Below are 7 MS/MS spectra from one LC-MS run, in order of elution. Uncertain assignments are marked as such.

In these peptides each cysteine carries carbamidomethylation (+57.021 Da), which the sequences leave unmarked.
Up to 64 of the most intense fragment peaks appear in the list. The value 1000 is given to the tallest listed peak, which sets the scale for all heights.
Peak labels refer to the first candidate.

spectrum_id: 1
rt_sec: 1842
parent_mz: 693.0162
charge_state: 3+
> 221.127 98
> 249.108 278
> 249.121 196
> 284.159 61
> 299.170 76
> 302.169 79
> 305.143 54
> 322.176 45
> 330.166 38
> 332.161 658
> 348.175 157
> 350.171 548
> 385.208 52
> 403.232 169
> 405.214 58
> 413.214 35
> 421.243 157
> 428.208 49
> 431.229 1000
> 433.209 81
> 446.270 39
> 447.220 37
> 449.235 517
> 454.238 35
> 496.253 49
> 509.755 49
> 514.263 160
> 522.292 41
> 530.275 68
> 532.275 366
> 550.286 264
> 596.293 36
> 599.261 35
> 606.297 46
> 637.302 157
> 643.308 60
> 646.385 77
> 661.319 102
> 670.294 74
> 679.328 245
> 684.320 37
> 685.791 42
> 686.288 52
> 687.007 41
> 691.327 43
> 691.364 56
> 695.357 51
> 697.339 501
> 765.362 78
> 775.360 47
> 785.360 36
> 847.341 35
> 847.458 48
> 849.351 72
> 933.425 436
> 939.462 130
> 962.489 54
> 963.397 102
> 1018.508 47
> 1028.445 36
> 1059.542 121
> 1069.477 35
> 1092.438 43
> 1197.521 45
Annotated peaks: {"446.27": "y4", "646.39": "y6 +SL", "847.46": "y8 +NS", "962.49": "y9 +D", "1059.54": "y10 +P", "530.28": "y10(2+)", "1018.51": "b10", "509.76": "b10(2+)", "687.01": "precursor-H2O(3+)"}
Interpretation: TPGNLVHGNQPDNSSLTIGR - highly likely, 90%
Mods: none
Mass error: -3.9 ppm
Matched intensity: 6%
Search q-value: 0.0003
Stretches of unproven order: T1-Q10, N13-S14, S15-L16, T17-R20

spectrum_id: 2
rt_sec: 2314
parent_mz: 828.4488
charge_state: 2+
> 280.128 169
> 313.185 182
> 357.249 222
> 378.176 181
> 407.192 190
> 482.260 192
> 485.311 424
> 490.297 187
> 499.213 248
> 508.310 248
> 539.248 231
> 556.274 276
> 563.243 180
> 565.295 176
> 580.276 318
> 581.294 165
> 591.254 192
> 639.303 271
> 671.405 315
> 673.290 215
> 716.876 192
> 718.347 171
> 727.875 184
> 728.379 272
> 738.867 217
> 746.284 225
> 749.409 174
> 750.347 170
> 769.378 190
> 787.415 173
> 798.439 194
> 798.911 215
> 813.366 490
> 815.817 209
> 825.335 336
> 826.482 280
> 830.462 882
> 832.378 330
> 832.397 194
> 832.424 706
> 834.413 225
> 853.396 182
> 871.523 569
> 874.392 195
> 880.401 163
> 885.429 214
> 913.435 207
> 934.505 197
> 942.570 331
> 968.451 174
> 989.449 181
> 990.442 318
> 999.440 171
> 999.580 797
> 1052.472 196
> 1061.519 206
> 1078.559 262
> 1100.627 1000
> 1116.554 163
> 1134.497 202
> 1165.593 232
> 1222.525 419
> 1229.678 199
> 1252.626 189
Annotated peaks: {"357.25": "y3 +PLK", "485.31": "y5 +GA", "671.41": "y7 +SV", "871.52": "y9 +SI", "942.57": "y10 +A", "999.58": "y11 +G", "1100.63": "y12 +T", "1229.68": "y13 +E", "313.19": "b3 +ALQ", "556.27": "b5 +NE", "727.88": "y15-NH3(2+)", "539.25": "b5-NH3", "639.30": "b6-H2O", "968.45": "b10-NH3", "728.38": "y15-NH3(2+) iso1"}
Interpretation: ALQNETGASISVGAPLK - almost certain, 99%
Mods: none
Mass error: -3.6 ppm
Matched intensity: 31%
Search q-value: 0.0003
Stretches of unproven order: A1-Q3, S9-I10, S11-V12, G13-A14, P15-K17

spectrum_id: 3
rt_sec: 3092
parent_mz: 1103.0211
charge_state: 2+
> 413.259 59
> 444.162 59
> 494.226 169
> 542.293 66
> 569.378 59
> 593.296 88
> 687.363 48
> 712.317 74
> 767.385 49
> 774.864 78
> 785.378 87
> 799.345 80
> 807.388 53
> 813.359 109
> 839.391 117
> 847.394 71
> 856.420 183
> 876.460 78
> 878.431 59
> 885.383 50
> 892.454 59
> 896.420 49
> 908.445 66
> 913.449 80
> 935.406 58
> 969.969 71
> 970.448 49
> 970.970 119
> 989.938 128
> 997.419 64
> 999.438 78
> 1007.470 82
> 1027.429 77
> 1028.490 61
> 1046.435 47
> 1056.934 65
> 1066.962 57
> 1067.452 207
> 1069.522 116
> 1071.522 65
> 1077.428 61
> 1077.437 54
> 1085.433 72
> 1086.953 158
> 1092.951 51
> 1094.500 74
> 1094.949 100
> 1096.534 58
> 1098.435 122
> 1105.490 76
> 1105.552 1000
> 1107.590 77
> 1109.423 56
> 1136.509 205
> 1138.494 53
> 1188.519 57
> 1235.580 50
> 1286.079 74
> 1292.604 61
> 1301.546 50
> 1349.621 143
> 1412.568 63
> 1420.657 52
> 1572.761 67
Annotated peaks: {"494.23": "y4", "593.30": "y5 +V", "807.39": "y7 +DV", "878.43": "y8 +A", "1007.47": "y9 +E", "1136.51": "y10 +E", "1235.58": "y11 +V", "1292.60": "y12 +G", "1349.62": "y13 +G", "1420.66": "y14 +A", "989.94": "y18(2+)", "413.26": "b3 +LLW", "542.29": "b4 +E", "785.38": "b6 +NE", "856.42": "b7 +A", "913.45": "b8 +G", "970.45": "b9 +G", "1069.52": "b10 +V", "839.39": "b7-NH3", "896.42": "b8-NH3", "1094.50": "precursor-NH3(2+)"}
Interpretation: LLWENEAGGVEEADVVEM(+15.99)AK - almost certain, 99%
Mods: oxidation on M18
Mass error: -1.4 ppm
Matched intensity: 32%
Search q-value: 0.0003
Stretches of unproven order: N5-E6, D14-V15, E17-K20

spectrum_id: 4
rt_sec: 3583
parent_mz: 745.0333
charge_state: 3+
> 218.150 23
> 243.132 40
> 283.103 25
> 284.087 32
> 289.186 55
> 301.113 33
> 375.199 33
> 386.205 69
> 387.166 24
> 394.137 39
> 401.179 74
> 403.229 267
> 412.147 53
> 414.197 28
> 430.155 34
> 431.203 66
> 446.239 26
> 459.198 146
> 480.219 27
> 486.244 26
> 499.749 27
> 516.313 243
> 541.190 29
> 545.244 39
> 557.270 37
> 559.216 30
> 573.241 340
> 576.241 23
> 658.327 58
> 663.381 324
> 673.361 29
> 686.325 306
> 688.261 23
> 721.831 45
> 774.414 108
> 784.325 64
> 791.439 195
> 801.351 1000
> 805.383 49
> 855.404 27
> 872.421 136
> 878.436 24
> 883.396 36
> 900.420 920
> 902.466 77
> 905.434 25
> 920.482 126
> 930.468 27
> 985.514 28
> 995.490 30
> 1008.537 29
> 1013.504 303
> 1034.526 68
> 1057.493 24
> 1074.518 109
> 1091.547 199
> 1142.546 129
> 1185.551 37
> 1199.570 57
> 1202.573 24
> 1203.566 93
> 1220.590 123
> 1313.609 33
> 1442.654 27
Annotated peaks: {"403.23": "y7(2+)", "920.48": "y8 +D", "1091.55": "y10 +NG", "1220.59": "y11 +E", "900.42": "b8", "1013.50": "b9 +L", "1142.55": "b10 +E", "1313.61": "b12 +NG", "902.47": "y8-H2O", "1074.52": "y10-NH3", "1202.57": "y11-H2O", "1203.57": "y11-NH3", "658.33": "y12-H2O(2+)", "883.40": "b8-NH3", "995.49": "b9-H2O", "985.51": "a9", "283.10": "ENG-H2O internal", "301.11": "ENG internal", "414.20": "LENG internal"}
Interpretation: MLDNMVVPLENGDVDVTMLK - more likely than not, 80%; else MLDNMVPVLENGDVDVTMLK - less likely, 5%

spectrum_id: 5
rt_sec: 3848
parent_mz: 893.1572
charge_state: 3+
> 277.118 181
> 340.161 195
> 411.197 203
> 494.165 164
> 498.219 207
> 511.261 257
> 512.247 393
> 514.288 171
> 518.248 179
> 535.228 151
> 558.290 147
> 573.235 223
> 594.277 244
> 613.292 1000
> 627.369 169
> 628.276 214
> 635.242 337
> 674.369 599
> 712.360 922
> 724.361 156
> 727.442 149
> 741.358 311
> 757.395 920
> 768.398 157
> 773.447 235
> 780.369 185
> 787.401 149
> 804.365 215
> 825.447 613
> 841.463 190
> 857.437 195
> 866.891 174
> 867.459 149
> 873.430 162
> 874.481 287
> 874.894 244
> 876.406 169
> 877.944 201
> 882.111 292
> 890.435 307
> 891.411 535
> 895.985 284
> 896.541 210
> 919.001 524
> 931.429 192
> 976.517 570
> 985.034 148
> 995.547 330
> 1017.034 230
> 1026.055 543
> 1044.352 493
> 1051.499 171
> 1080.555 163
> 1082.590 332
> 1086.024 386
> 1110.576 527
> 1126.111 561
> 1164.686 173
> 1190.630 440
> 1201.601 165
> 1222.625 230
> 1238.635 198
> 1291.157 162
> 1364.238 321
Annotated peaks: {"773.45": "y7", "1201.60": "y11", "757.40": "y14(2+) +PSK", "919.00": "y17(2+) +PLL", "976.52": "y18(2+) +D", "1026.06": "y19(2+) +V", "1082.59": "y20(2+) +L", "1126.11": "y21(2+) +S", "1190.63": "y22(2+) +E", "514.29": "b5", "627.37": "b6 +L", "841.46": "b8 +VD", "1164.69": "b11 +PLL", "1017.03": "y19-H2O(2+)"}
Interpretation: ALLESLVDPLLPSKPTDDLPSTSIR - highly likely, 90%
Mods: none
Mass error: -3.3 ppm
Matched intensity: 27%
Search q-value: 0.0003
Stretches of unproven order: A1-L3, P9-L11, P12-K14, P15-D18, L19-R25

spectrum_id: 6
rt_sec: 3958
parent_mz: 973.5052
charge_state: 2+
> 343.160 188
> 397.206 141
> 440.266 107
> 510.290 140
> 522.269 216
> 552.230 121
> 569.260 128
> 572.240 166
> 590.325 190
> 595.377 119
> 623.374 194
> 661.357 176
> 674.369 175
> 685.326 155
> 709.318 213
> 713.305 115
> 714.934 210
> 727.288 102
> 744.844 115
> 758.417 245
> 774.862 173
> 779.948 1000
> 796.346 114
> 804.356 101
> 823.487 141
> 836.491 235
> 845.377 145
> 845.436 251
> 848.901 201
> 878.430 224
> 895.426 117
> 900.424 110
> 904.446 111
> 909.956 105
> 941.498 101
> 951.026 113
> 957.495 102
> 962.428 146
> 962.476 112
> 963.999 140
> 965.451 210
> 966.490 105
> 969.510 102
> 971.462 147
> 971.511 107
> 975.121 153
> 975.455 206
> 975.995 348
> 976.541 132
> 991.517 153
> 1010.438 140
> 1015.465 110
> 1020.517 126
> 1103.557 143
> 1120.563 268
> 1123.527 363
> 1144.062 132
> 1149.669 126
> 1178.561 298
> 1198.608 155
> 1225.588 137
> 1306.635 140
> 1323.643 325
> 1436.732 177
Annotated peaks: {"709.32": "y7", "796.35": "y8 +S", "895.43": "y9 +V", "1010.44": "y10 +D", "1123.53": "y11 +L", "1323.64": "y13 +TV", "1436.73": "y14 +I", "397.21": "b4", "510.29": "b5 +L", "623.37": "b6 +I", "823.49": "b8 +TV", "595.38": "a6"}
Interpretation: APLDLITVLDVSGSM(+15.99)DGVK - highly likely, 90%
Mods: oxidation on M15
Mass error: -6.1 ppm
Matched intensity: 19%
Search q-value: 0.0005
Stretches of unproven order: A1-D4, T7-V8, G13-K19

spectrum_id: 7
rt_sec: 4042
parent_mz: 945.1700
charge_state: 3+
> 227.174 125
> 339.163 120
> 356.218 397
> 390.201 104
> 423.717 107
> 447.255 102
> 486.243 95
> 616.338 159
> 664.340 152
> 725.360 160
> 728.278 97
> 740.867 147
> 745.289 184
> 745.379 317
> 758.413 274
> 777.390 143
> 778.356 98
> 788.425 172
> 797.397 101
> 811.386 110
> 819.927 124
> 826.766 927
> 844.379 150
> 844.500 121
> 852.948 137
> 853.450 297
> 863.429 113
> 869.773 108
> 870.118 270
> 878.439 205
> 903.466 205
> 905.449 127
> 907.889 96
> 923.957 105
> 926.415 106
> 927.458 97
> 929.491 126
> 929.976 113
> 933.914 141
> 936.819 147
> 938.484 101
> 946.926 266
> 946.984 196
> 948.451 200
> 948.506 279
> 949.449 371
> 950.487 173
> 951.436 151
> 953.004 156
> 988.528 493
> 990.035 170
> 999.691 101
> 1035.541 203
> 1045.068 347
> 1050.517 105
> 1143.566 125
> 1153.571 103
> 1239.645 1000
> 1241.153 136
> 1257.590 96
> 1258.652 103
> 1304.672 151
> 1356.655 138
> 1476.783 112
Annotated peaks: {"1476.78": "y14", "788.43": "y15(2+) +V", "852.95": "y16(2+) +E", "953.00": "y18(2+) +TV", "988.53": "y19(2+) +A", "1045.07": "y20(2+) +I", "1239.65": "y23(2+) +PYE", "826.77": "y23(3+)", "227.17": "b2 +LL", "356.22": "b3 +E", "616.34": "b5 +PY", "745.38": "b6 +E", "929.49": "b8 +IA", "1258.65": "b11 +TVE"}
Interpretation: LLEPYEIATVEVPEAHMGPVVELLGK - highly likely, 90%
Mods: none
Mass error: -3.6 ppm
Matched intensity: 38%
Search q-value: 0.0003
Stretches of unproven order: P4-Y5, T9-V10, P13-K26

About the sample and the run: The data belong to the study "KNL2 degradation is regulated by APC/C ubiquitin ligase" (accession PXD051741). The analysed material came from Arabidopsis thaliana. Experimental condition: extract: IgG bead affinity purification, in-gel tryptic digest. The protease used was trypsin. Analysis was carried out on maXis.